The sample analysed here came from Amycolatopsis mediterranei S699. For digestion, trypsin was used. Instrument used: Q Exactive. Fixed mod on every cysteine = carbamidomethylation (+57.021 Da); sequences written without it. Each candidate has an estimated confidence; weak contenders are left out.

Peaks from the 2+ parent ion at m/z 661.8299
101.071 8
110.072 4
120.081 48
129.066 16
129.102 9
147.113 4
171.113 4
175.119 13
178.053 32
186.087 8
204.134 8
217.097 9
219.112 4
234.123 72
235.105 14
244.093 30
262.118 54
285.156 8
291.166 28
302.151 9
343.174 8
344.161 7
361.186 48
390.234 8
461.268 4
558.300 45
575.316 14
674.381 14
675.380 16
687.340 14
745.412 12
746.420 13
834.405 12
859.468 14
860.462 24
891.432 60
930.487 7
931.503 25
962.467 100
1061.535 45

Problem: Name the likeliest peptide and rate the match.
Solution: NFVAGFEPNTAR
Chance of being right: 0.99

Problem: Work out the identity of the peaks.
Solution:
F immonium	120.081
internal-VA	171.113
y1	175.119
a2	234.123
b2	262.118
b3-18	343.174
b3-17	344.161
b3	361.186
y5	558.300
y6	687.340
y7	834.405
y8	891.432
y9	962.467
y10	1061.535
Probably mixed in: GADFANAVNAVSGK [z=2] - b2 129.066, y1 147.113, y2 204.134, b3 244.093, y3 291.166, y4 390.234, y5 461.268, y6 575.316, y7 674.381